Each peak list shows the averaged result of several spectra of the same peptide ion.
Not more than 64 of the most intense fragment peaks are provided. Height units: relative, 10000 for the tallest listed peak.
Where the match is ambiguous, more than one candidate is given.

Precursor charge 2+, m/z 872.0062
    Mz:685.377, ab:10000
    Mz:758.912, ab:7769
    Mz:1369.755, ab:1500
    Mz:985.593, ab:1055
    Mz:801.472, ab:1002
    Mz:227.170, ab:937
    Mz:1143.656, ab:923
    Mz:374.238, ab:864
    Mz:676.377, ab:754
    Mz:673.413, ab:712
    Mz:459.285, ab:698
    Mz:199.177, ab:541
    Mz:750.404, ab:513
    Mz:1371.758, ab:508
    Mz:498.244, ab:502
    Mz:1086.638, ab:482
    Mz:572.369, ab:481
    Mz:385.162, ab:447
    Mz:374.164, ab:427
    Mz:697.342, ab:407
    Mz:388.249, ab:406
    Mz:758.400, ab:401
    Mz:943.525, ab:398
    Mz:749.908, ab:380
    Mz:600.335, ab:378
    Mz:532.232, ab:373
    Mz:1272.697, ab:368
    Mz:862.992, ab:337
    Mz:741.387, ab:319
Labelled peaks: 388.249 y3 | 459.285 y4 | 572.369 y5 | 673.413 y6 | 801.472 y7 | 985.593 y9 | 1086.638 y10 | 1143.656 y11 | 1272.697 y12 | 1369.755 y13 | 685.377 y13 2+ | 758.912 y14 2+ | 227.170 b2 | 374.238 b3 | 600.335 b5 | 758.400 b7 | 676.377 y13-H2O 2+ | 749.908 y14-H2O 2+ | 750.404 y14-NH3 2+ | 199.177 a2 | 862.992 precursor-H2O 2+ | 374.164 FPE internal | 385.162 PEGT internal | 498.244 PEGTL internal
Suggested sequence: LIFPEGTLAQTLAQLK (near certain)
PTMs: none; Calculated monoisotopic mass: 1741.9978 Da; Intensity explained: 94%

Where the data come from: Material from Zea mays was analysed. Precursors were fragmented using CID.